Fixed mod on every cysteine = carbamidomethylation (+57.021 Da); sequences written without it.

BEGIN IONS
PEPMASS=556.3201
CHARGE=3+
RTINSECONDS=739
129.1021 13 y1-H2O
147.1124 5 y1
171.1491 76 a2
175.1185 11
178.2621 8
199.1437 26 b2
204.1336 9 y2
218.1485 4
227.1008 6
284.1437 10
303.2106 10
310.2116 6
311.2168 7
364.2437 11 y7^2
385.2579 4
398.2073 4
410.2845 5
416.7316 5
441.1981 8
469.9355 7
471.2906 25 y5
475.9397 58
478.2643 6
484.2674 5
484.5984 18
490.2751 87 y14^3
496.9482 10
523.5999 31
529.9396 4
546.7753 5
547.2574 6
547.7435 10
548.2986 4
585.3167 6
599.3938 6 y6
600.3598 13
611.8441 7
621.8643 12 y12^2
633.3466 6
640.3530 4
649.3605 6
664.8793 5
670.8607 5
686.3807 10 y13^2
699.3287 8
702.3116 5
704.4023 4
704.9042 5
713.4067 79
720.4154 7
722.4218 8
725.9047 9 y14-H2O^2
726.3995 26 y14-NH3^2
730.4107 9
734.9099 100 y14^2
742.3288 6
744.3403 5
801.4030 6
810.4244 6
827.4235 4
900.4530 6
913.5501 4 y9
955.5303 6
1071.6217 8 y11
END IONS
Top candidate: VVPEK(carb)GTADKKPAVGK
Confidence: favoured
Also possible: (carb)-VVPEKGTADKKPAVGK, outside chance
Precursor neutral mass: 1665.938 Da

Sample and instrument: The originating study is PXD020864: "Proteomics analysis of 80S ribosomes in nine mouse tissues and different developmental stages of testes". The biological material was derived from Mus musculus. The study profiles the protein composition of 80S monosomes purified from nine adult mouse tissues to look for tissue-specific ribosome heterogeneity. It also profiles testes at 1, 2, 3 and 4 weeks after birth to follow ribosome composition during testis development. Sample details: material: liver; time: adult; extract: 80S ribosome (monosome) proteins. Cleaved with trypsin. The instrument in this experiment was Orbitrap Fusion Lumos; ions were fragmented by HCD.